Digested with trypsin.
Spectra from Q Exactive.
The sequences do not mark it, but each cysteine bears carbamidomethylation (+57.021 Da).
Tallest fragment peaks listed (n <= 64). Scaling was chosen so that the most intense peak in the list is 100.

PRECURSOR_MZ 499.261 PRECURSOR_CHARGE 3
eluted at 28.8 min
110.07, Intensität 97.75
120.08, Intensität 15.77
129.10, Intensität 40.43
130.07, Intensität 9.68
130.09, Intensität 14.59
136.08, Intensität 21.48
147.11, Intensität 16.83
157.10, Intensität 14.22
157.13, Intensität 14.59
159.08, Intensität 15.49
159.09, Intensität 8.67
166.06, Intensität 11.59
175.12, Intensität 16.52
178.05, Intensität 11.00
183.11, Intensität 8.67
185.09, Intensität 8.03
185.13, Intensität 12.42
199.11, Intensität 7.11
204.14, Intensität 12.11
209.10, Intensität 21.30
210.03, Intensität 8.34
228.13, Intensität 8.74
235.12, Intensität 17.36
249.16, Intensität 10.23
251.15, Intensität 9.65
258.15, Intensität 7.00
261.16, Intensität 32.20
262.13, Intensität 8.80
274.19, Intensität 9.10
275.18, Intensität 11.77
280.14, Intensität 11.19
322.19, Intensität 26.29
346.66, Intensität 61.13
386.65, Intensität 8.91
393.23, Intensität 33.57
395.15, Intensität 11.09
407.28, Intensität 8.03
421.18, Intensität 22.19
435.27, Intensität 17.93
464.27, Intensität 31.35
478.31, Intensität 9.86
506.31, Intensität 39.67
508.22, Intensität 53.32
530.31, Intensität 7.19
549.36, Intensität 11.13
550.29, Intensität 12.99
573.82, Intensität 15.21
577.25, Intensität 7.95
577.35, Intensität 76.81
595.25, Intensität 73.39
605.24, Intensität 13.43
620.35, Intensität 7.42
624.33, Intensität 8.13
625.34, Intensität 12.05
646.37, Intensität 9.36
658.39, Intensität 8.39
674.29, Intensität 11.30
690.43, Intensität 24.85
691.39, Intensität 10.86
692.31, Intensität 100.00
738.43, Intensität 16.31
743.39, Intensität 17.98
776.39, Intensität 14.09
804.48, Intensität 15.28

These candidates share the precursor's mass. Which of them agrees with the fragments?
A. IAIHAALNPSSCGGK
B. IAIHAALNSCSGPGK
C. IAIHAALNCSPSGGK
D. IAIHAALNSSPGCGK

Final answer: A, IAIHAALNPSSCGGK. Series b and y, matched ions: 14 for A, 10 for B, 11 for C and 11 for D.

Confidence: 99%
Assigned peaks:
110.07: Imm-H
129.10: y1-H2O
130.09: y1-NH3
147.11: y1
157.10: PS-CO internal
157.13: a2
185.09: PS internal
185.13: b2
204.14: y2
209.10: HA internal
228.13: LN internal
251.15: IH internal
261.16: y3
280.14: HAA internal
322.19: AIH internal
346.66: y7^2+
393.23: AIHA internal
407.28: a4
421.18: y4
435.27: b4
478.31: a5
506.31: b5
508.22: y5
549.36: a6
577.25: y6-H2O
577.35: b6
595.25: y6
690.43: b7
692.31: y7
804.48: b8